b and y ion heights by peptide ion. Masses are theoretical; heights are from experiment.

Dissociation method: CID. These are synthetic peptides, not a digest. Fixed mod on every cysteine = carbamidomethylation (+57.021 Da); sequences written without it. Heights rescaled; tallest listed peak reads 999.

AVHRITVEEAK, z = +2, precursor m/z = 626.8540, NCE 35
218.1499|360 [y2]
347.1925|80 [y3]
389.2401|80 [b7^2+]
453.7614|280 [b8^2+]
464.2728|80 [b4]
476.2351|120 [y4]
518.2827|599 [b9^2+]
541.8013|240 [y9^2+]
553.8013|400 [b10^2+]
575.3035|80 [y5]
577.3569|120 [b5]
676.3512|120 [y6]
678.4045|120 [b6]
777.4730|280 [b7]
789.4352|80 [y7]
906.5156|480 [b8]
945.5364|80 [y8]
1035.5582|999 [b9]
1106.5953|480 [b10]

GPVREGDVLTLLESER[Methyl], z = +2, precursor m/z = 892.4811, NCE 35
318.1772|10 [y2]
405.2092|120 [y3]
405.7089|20 [b8^2+]
410.2510|70 [b4]
462.2509|20 [b9^2+]
487.7795|10 [y8^2+]
512.7747|20 [b10^2+]
534.2518|40 [y4]
537.3137|30 [y9^2+]
539.2936|40 [b5]
596.3151|40 [b6]
623.3379|10 [y11^2+]
647.3359|40 [y5]
687.8592|20 [y12^2+]
711.3420|929 [b7]
760.4199|50 [y6]
765.9097|100 [y13^2+]
798.4174|40 [b15^2+]
810.4105|60 [b8]
815.4440|70 [y14^2+]
861.4677|230 [y7]
863.9703|90 [y15^2+]
923.4945|50 [b9]
974.5517|100 [y8]
1024.5422|30 [b10]
1073.6201|999 [y9]
1137.6262|60 [b11]
1188.6471|30 [y10]
1245.6685|130 [y11]
1250.7103|80 [b12]
1374.7111|90 [y12]
1379.7529|180 [b13]
1466.7849|20 [b14]
1595.8275|160 [b15]

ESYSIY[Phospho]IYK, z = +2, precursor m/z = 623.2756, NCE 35
217.0819|10 [b2]
310.1761|120 [y2]
380.1452|10 [b3]
423.2602|130 [y3]
433.7066|90 [y6^2+]
467.1772|20 [b4]
515.2383|280 [y7^2+]
558.7543|20 [y8^2+]
580.2613|50 [b5]
666.2899|999 [y4]
779.3739|290 [y5]
823.2910|10 [b6]
866.4059|649 [y6]
936.3751|10 [b7]
1029.4692|70 [y7]
1099.4384|30 [b8]

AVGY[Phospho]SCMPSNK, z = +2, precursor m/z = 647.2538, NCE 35
228.1343|20 [b3]
261.1557|20 [y2]
348.1878|50 [y3]
445.2405|999 [y4]
471.1639|180 [b4]
533.6903|20 [y8^2+]
558.1960|50 [b5]
562.2010|799 [y9^2+]
576.2810|130 [y5]
611.7352|160 [y10^2+]
718.2266|70 [b6]
736.3116|120 [y6]
823.3437|430 [y7]
849.2671|629 [b7]
946.3198|20 [b8]
1033.3519|30 [b9]
1066.3733|80 [y8]
1123.3948|739 [y9]
1147.3948|70 [b10]

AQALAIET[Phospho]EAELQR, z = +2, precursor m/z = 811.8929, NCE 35
271.1401|180 [b3]
303.1775|470 [y2]
384.2242|150 [b4]
416.2616|869 [y3]
455.2613|390 [b5]
463.7026|50 [y7^2+]
528.2239|100 [y8^2+]
545.3042|999 [y4]
568.3453|260 [b6]
616.3413|729 [y5]
620.2845|70 [y10^2+]
676.8265|180 [y11^2+]
697.3879|360 [b7]
712.3451|270 [y12^2+]
745.3839|440 [y6]
776.3743|280 [y13^2+]
878.4019|40 [b8]
926.3979|310 [y7]
1007.4445|280 [b9]
1055.4406|500 [y8]
1078.4817|500 [b10]
1168.5245|669 [y9]
1207.5242|529 [b11]
1239.5616|579 [y10]
1320.6083|360 [b12]
1352.6458|120 [y11]
1423.6829|120 [y12]
1448.6669|360 [b13]

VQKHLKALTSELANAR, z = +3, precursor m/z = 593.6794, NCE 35
175.1190|20 [y1]
228.1343|150 [b2]
246.1561|20 [y2]
272.6637|20 [y5^2+]
303.6897|50 [b5^2+]
356.2292|70 [b3]
360.1990|130 [y3]
367.7372|70 [b6^2+]
380.7010|20 [y7^2+]
403.2558|50 [b7^2+]
431.2361|539 [y4]
459.7978|400 [b8^2+]
487.7669|10 [y9^2+]
493.2881|30 [b4]
510.3217|400 [b9^2+]
523.2855|20 [y10^2+]
544.3202|500 [y5]
553.8376|260 [b10^2+]
587.3329|30 [y11^2+]
606.3722|220 [b5]
618.3589|230 [b11^2+]
643.8750|200 [y12^2+]
673.3628|280 [y6]
674.9010|390 [b12^2+]
710.4196|180 [b13^2+]
712.4044|999 [y13^2+]
734.4672|70 [b6]
760.3948|509 [y7]
767.4410|120 [b14^2+]
776.4519|859 [y14^2+]
802.9596|40 [b15^2+]
805.5043|40 [b7]
840.4812|90 [y15^2+]
861.4424|390 [y8]
918.5883|70 [b8]
974.5266|70 [y9]
1019.6360|30 [b9]
1045.5636|90 [y10]
1173.6586|40 [y11]

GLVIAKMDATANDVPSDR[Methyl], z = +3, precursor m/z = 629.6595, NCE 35
244.6268|60 [y4^2+]
270.1812|40 [b3]
294.1610|20 [y5^2+]
383.2653|40 [b4]
391.1936|20 [y3]
408.6960|40 [y7^2+]
444.2145|30 [y8^2+]
454.3024|40 [b5]
488.2463|999 [y4]
494.7383|40 [y9^2+]
500.7784|50 [b10^2+]
530.2569|30 [y10^2+]
536.2970|50 [b11^2+]
582.3973|20 [b6]
587.3148|140 [y5]
593.3184|80 [b12^2+]
650.8319|330 [b13^2+]
700.3661|749 [b14^2+]
702.3417|70 [y6]
713.4379|10 [b7]
717.3381|30 [y13^2+]
748.8925|10 [b15^2+]
752.8566|90 [y14^2+]
809.3987|70 [y15^2+]
816.3846|140 [y7]
828.4648|30 [b8]
858.9329|80 [y16^2+]
887.4218|20 [y8]
899.5019|50 [b9]
1000.5496|40 [b10]
1071.5867|40 [b11]
1300.6566|10 [b13]
1399.7250|10 [b14]

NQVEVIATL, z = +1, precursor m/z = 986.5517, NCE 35
342.1772|30 [b3]
471.2198|70 [b4]
516.3392|10 [y5]
570.2882|280 [b5]
645.3818|30 [y6]
683.3723|460 [b6]
744.4502|30 [y7]
754.4094|509 [b7]
855.4570|999 [b8]

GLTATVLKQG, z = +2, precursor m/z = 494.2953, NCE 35
171.1128|20 [b2]
204.0979|140 [y2]
272.1605|40 [b3]
332.1928|180 [y3]
343.1976|30 [b4]
392.7500|40 [b8^2+]
409.2425|90 [y8^2+]
444.2453|60 [b5]
445.2769|190 [y4]
456.7793|999 [b9^2+]
465.7846|90 [y9^2+]
543.3137|120 [b6]
544.3453|120 [y5]
645.3930|110 [y6]
656.3978|210 [b7]
716.4301|60 [y7]
784.4927|290 [b8]
817.4778|50 [y8]

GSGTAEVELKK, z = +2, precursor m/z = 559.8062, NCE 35
275.2078|150 [y2]
303.1299|100 [b4]
374.1670|40 [b5]
388.2918|340 [y3]
408.7449|40 [y7^2+]
459.2687|430 [y8^2+]
486.7535|10 [b10^2+]
487.7795|999 [y9^2+]
503.2096|110 [b6]
517.3344|330 [y4]
531.2955|350 [y10^2+]
602.2780|70 [b7]
616.4028|490 [y5]
731.3206|130 [b8]
745.4454|609 [y6]
816.4825|689 [y7]
844.4047|200 [b9]
917.5302|70 [y8]
972.4996|190 [b10]
974.5517|140 [y9]

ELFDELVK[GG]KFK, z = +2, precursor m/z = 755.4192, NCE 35
243.1339|60 [b2]
294.1812|190 [y2]
390.2024|10 [b3]
422.2762|200 [y3]
438.7869|30 [y6^2+]
503.3082|330 [y7^2+]
505.2293|110 [b4]
560.8217|180 [y8^2+]
608.8323|20 [b9^2+]
634.2719|999 [b5]
664.4141|689 [y4]
682.3665|90 [b10^2+]
690.8979|320 [y10^2+]
763.4825|330 [y5]
846.4244|130 [b7]
876.5665|360 [y6]
1005.6091|779 [y7]
1088.5623|130 [b8]
1120.6361|300 [y8]
1216.6572|90 [b9]
1267.7045|160 [y9]
1363.7256|180 [b10]